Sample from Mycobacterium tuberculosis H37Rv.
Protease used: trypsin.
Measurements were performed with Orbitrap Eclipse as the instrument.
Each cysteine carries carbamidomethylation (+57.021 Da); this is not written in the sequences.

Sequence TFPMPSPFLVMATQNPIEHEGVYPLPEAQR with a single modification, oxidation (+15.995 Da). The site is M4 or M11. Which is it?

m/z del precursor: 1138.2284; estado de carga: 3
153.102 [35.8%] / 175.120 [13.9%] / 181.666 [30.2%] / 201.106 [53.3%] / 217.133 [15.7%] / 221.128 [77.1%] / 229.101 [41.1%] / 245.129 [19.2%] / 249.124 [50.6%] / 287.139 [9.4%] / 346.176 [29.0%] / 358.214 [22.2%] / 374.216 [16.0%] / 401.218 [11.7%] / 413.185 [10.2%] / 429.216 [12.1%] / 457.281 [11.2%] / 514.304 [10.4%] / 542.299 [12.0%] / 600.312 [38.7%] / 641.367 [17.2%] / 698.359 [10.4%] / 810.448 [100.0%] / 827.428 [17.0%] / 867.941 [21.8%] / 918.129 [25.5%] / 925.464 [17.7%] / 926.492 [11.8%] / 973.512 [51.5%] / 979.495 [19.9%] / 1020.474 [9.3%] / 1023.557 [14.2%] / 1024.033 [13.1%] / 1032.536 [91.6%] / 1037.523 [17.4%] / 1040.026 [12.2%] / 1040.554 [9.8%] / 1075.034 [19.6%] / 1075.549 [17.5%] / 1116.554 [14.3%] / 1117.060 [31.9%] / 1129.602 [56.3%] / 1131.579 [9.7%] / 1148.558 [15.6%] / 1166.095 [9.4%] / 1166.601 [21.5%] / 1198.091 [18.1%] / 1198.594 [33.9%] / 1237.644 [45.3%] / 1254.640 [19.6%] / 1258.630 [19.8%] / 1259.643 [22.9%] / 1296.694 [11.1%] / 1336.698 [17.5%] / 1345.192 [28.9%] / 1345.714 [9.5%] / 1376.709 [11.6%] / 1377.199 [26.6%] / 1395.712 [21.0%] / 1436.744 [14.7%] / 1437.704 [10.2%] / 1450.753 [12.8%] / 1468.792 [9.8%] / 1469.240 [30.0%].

What is seen for y20^2+ at 1148.558, y21^2+ at 1198.091 and y22^2+ at 1254.640 fits M11 and does not fit M4. The site is M11, and the peptide is written TFPMPSPFLVM(ox)ATQNPIEHEGVYPLPEAQR.

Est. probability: 0.99
Assigned peaks: 175.120 [y1], 221.128 [a2], 249.124 [b2], 346.176 [b3], 358.214 [internal PFL], 374.216 [y3], 413.185 [internal PMPS], 429.216 [internal PSPF], 457.281 [internal PFLV], 542.299 [internal PSPFL], 600.312 [y5], 641.367 [internal PSPFLV], 698.359 [y12^2+], 810.448 [y7], 867.941 [y15^2+], 973.512 [y8], 1075.034 [y19^2+], 1116.554 [y20-CH4SO^2+], 1117.060 [y20-CH4SO^2+ isotope], 1129.602 [y10], 1148.558 [y20^2+], 1166.095 [y21-CH4SO^2+], 1166.601 [y21-CH4SO^2+ isotope], 1198.091 [y21^2+], 1198.594 [y21^2+ isotope], 1254.640 [y22^2+], 1395.712 [y12]